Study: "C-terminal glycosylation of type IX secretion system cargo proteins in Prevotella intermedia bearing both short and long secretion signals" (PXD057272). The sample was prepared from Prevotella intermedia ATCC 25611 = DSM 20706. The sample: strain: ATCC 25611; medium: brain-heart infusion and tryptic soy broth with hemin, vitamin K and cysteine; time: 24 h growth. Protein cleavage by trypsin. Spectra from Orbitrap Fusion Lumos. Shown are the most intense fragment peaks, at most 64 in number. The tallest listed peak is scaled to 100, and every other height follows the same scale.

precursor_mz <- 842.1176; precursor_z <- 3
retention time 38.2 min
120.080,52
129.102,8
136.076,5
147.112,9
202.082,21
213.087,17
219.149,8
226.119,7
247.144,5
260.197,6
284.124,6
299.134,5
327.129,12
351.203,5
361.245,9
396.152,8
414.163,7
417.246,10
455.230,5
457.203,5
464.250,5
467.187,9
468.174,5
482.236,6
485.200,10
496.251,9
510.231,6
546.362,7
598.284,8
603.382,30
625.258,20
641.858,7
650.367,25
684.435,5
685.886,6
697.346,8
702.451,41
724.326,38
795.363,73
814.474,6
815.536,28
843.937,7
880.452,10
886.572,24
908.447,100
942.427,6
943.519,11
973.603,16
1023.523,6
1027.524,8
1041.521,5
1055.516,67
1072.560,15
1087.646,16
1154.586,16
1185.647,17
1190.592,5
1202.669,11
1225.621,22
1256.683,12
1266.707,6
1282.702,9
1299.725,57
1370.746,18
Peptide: AAETHDVAIFVAPDNSAIVGK(+57.02)TIK
Estimated confidence: very likely
Could also be: none in contention
Elemental formula: C112H182N30O36; Mass error: -0.9 ppm; Explained intensity: 82%; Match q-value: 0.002; Residues whose order the peaks leave open: A1-H5
Interpreted peaks:
147.112	y1
260.197	y2
361.245	y3
546.362	y4
603.382	y5
702.451	y6
815.536	y7
886.572	y8
973.603	y9
1087.646	y10
1202.669	y11
1299.725	y12
650.367	y12²⁺
685.886	y13²⁺
510.231	b5
625.258	b6
724.326	b7
795.363	b8
908.447	b9
1055.516	b10
1154.586	b11
1225.621	b12
129.102	y1-H2O
684.435	y6-H2O
1185.647	y11-NH3
1282.702	y12-NH3
641.858	y12-NH3²⁺
482.236	a5
880.452	a9
1027.524	a10
202.082	internal NS
213.087	internal PD
219.149	internal FV-CO
247.144	internal FV
284.124	internal APD
327.129	internal PDN
414.163	internal PDNS
485.200	internal PDNSA
598.284	internal PDNSAI
120.080	immonium F